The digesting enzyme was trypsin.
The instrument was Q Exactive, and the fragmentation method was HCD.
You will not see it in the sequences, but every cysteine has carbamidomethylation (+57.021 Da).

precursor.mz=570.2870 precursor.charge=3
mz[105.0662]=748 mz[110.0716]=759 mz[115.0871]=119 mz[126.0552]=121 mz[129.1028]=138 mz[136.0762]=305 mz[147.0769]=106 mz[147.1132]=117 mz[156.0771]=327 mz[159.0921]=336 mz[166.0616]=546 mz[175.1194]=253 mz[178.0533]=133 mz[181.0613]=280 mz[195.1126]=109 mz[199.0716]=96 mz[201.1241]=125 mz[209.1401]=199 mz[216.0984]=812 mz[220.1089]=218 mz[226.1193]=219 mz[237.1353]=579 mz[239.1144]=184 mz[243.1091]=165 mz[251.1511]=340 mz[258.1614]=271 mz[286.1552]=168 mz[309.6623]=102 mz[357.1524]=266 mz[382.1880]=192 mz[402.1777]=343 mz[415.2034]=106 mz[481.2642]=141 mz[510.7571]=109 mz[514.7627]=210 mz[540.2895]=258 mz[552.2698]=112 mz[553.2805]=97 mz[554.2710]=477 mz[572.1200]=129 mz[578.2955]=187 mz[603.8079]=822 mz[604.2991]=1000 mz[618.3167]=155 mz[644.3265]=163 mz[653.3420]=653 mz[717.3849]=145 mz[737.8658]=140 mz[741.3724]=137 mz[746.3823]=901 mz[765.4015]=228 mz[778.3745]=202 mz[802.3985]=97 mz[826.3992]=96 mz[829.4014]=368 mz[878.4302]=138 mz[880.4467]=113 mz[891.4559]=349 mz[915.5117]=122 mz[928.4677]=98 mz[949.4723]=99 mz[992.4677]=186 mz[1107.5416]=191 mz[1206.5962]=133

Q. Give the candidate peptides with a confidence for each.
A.
  VHPFHVYPQPGM(ox)QR: 95%

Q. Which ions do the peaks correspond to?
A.
* 175.1194 = y1
* 829.4014 = y7
* 415.2034 = y7 2+
* 992.4677 = y8
* 237.1353 = b2
* 618.3167 = b5
* 309.6623 = b5 2+
* 717.3849 = b6
* 880.4467 = b7
* 553.2805 = b9 2+
* 286.1552 = y2-NH3
* 540.2895 = y5-CH4SO
* 765.4015 = y7-CH4SO
* 928.4677 = y8-CH4SO
* 209.1401 = a2
* 382.1880 = int. HPF
* 741.3724 = int. PFHVYP
* 110.0716 = immonium H
* 136.0762 = immonium Y

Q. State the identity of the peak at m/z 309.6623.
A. Identity of m/z 309.6623: b5 2+ - the first 5 residues (VHPFH), charge 2+.

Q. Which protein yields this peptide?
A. BAG family molecular chaperone regulator 3 (BAG3, O95817), residues 108 to 121.